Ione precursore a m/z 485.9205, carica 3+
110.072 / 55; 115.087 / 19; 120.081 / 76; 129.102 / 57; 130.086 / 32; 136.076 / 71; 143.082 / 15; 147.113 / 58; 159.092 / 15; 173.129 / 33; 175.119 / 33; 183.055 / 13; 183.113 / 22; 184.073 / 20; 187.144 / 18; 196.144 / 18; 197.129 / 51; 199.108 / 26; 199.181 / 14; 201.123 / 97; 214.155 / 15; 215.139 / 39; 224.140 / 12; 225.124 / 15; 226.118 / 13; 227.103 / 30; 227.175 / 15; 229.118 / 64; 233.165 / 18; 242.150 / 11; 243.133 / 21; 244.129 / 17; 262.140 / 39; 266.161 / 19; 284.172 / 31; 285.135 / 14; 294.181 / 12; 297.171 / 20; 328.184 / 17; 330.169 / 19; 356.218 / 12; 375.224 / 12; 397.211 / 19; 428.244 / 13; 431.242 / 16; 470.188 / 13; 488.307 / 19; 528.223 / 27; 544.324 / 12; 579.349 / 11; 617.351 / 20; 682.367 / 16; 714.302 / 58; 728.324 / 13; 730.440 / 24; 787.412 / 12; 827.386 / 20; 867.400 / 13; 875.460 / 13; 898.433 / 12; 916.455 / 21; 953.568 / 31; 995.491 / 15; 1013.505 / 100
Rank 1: IDLTPEQDLFHK
Estimated probability: 0.99
Calculated monoisotopic mass: 1454.7405 Da
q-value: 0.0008
Observed mass: 1454.740 Da
Residues the ladder does not order: I1-D2, L3-T4, Q7-D8
Explained peaks: 147.113 is y1, 284.172 is y2, 431.242 is y3, 544.324 is y4, 787.412 is y6, 916.455 is y7, 1013.505 is y8, 229.118 is b2, 129.102 is y1-H2O, 130.086 is y1-NH3, 266.161 is y2-H2O, 995.491 is y8-H2O, 201.123 is a2, 330.169 is int. DLT, 470.188 is int. PEQD, 110.072 is imm H, 120.081 is imm F

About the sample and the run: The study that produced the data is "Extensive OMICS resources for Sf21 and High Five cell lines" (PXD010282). Species listed for the study: Spodoptera frugiperda and Trichoplusia ni. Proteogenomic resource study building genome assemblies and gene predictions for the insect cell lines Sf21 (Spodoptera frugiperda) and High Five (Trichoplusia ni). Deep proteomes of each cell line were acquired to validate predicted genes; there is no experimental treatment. Sample conditions: strain: Sf21; material: cells; extract: tryptic peptides, high pH reversed-phase prefractionated; method: MaxQuant Andromeda peak list, HCD FTMS. Digestion was done with trypsin. These are deconvoluted peaks, so an ion of higher charge, the precursor included, can appear at its 1+ m/z.